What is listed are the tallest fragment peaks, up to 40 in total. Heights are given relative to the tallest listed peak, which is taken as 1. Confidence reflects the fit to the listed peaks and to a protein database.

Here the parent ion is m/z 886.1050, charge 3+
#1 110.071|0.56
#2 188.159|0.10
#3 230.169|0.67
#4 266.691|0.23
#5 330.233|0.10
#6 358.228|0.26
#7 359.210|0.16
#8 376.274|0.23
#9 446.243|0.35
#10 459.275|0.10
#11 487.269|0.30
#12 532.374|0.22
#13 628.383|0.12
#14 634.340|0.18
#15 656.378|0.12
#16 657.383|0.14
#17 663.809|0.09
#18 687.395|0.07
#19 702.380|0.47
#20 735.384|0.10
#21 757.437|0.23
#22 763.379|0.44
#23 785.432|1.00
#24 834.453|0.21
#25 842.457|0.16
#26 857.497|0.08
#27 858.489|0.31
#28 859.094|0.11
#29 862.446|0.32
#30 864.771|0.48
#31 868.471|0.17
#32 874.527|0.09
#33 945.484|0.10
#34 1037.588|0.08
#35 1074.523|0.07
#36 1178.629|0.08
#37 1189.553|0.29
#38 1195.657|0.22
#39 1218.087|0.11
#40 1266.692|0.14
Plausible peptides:
- [TMT6plex]-QEFEVM[Oxidation]EDHAGTYGLGDRK[TMT6plex] - 99%
Mods: a TMT 6/10/11-plex tag on the N-terminus, oxidation on M6 and a TMT 6/10/11-plex tag on K19; Chemical formula: C109[13C]8H180N28[15N]2O38S; Precursor error: -2.7 ppm; Intensity explained: 66%; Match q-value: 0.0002; From protein: Microtubule-associated protein tau (MAPT, P10636); Position in protein: 6-24; Species: Homo sapiens; Neutral mass: 2655.293 Da; Order not fixed by the main ion series: M6-D8, G11-T12, G14-D17
Fragment annotation:
#1 110.071|0.56 <imm. H>
#2 188.159|0.10 <n/a>
#3 230.169|0.67 <tag ion>
#4 266.691|0.23 <y2^2>
#5 330.233|0.10 <a1>
#6 358.228|0.26 <b1>
#7 359.210|0.16 <n/a>
#8 376.274|0.23 <y1>
#9 446.243|0.35 <n/a>
#10 459.275|0.10 <a2>
#11 487.269|0.30 <b2>
#12 532.374|0.22 <y2>
#13 628.383|0.12 <n/a>
#14 634.340|0.18 <b3>
#15 656.378|0.12 <n/a>
#16 657.383|0.14 <n/a>
#17 663.809|0.09 <n/a>
#18 687.395|0.07 <y4-NH3>
#19 702.380|0.47 <y11^2>
#20 735.384|0.10 <a4>
#21 757.437|0.23 <n/a>
#22 763.379|0.44 <b4>
#23 785.432|1.00 <n/a>
#24 834.453|0.21 <a5>
#25 842.457|0.16 <n/a>
#26 857.497|0.08 <y6-NH3>
#27 858.489|0.31 <n/a>
#28 859.094|0.11 <n/a>
#29 862.446|0.32 <b5>
#30 864.771|0.48 <p-CH4SO^3>
#31 868.471|0.17 <n/a>
#32 874.527|0.09 <y6>
#33 945.484|0.10 <b6-CH4SO>
#34 1037.588|0.08 <y7>
#35 1074.523|0.07 <b7-CH4SO>
#36 1178.629|0.08 <y9-NH3>
#37 1189.553|0.29 <b8-CH4SO>
#38 1195.657|0.22 <y9>
#39 1218.087|0.11 <n/a>
#40 1266.692|0.14 <y10>

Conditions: Enzyme used for proteolysis: trypsin.